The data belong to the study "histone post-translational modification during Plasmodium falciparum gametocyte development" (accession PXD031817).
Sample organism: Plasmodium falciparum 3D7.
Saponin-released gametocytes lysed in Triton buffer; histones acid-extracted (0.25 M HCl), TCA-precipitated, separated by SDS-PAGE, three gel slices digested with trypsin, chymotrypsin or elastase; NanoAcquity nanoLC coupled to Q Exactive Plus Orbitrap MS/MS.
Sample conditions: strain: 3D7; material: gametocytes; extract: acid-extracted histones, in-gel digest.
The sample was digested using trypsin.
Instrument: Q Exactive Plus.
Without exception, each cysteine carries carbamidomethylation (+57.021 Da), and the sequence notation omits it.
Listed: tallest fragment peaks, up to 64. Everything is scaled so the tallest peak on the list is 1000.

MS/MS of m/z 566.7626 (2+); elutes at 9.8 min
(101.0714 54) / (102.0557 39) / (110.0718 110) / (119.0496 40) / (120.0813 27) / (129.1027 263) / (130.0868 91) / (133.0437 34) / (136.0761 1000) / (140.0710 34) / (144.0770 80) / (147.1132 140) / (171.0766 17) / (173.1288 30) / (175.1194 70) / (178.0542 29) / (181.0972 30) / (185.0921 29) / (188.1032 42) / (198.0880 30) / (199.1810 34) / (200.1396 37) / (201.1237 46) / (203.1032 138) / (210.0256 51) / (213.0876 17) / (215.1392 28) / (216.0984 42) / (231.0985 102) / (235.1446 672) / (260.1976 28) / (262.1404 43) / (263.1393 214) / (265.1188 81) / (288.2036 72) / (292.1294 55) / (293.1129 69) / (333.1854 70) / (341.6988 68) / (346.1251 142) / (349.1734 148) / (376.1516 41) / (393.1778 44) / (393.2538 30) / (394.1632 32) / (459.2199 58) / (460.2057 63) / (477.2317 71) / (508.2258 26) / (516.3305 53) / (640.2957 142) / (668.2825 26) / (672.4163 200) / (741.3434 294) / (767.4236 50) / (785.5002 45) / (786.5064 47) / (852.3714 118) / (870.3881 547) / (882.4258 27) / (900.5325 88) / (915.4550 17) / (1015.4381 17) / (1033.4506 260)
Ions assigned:
Y immonium	136.0761
a2	235.1446
y7	870.3881
y6	741.3434
y1-H2O	129.1027
y8	1033.4506
b2	263.1393
y3	349.1734
y5	640.2957
y1	147.1132
int ET-CO	203.1032
y7-H2O	852.3714
int ET	231.0985
y1-NH3	130.0868
int TY	265.1188
y4	477.2317
int YE	293.1129
y4-NH3	460.2057
y4-H2O	459.2199
int YQ	292.1294
Q immonium	101.0714
int TYQ	393.1778
y2	262.1404
int QS-CO	188.1032
int QS	216.0984
int YET-H2O	376.1516
E immonium	102.0557
int YET	394.1632
int QS-H2O	198.0880
y8-H2O²⁺	508.2258
y8-H2O	1015.4381
int ET-H2O	213.0876
Peptide call: VYETYQSDK
Confidence in the match: 99%
Modifications: none
Chemical formula: C50H73N11O19
Theoretical neutral mass: 1131.5084 Da
Share of listed intensity explained: 75%
Bonds covered: 8 of 8
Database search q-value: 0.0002
From protein: Plasmodium RESA N-terminal domain-containing protein (PF3D7_1148700, Q8IHN7)
Location: 225-233
Measured neutral mass: 1131.511 Da